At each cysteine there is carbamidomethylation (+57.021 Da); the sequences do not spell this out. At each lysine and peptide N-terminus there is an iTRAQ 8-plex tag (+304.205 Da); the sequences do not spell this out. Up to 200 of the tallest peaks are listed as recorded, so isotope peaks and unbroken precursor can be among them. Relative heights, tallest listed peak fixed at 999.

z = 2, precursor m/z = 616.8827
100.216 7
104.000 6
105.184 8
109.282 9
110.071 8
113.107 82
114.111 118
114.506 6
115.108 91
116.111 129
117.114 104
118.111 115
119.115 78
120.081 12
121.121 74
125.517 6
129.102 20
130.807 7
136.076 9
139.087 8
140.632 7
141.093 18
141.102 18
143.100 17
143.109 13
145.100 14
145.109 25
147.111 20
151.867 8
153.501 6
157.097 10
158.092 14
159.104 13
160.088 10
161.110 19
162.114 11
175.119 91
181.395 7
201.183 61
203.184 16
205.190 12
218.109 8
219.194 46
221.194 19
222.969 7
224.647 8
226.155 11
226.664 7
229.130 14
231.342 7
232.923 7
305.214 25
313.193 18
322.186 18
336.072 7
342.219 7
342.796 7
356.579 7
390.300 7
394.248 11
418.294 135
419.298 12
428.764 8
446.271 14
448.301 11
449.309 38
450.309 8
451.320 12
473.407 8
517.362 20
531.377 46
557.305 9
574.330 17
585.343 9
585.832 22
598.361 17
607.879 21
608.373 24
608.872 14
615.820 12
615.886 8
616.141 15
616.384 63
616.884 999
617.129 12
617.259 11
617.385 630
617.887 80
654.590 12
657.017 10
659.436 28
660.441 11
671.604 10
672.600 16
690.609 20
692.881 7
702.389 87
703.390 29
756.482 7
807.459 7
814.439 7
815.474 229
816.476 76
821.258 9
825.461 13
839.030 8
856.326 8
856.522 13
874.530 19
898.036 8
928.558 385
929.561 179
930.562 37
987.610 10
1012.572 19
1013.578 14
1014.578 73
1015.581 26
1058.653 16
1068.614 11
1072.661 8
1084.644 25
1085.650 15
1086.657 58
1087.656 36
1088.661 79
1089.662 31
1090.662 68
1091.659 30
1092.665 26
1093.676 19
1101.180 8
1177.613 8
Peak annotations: 175.119 = y1, 446.271 = y4, 574.330 = y5, 702.389 = y6, 815.474 = y7, 418.294 = b1, 531.377 = b2, 659.436 = b3, 874.530 = b5, 987.610 = b6, 1058.653 = b7, 158.092 = y1-NH3, 229.130 = y2-NH3, 342.219 = y3-NH3, 557.305 = y5-NH3, 856.522 = b5-H2O, 390.300 = a1, 607.879 = precursor-H2O 2+, 608.373 = precursor-NH3 2+, 616.884 = precursor 2+, 305.214 = intact tag, 113.107 = reporter, 114.111 = reporter, 115.108 = reporter, 116.111 = reporter, 117.114 = reporter, 118.111 = reporter, 119.115 = reporter, 121.121 = reporter, 419.298 = b1 iso1, 608.872 = precursor-NH3 2+ iso1, 617.385 = precursor 2+ iso1, 617.887 = precursor 2+ iso2, 660.441 = b3 iso1, 703.390 = y6 iso1, 816.476 = y7 iso1
Plausible peptides:
  LLQQSLAR (very strong, 99%)
Modifications: only the fixed ones
Elemental formula: C47[13C]7H97N16[15N]O15
Theoretical neutral mass: 1231.7555 Da
Precursor mass error: -3.8 ppm
Bonds covered: 7 of 7

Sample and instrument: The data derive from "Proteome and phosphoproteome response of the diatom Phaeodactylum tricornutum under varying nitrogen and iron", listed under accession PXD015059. The sample was obtained from Phaeodactylum tricornutum. Experimental condition: material: cells; fraction: fraction 4. Source instrument: LTQ Orbitrap Velos.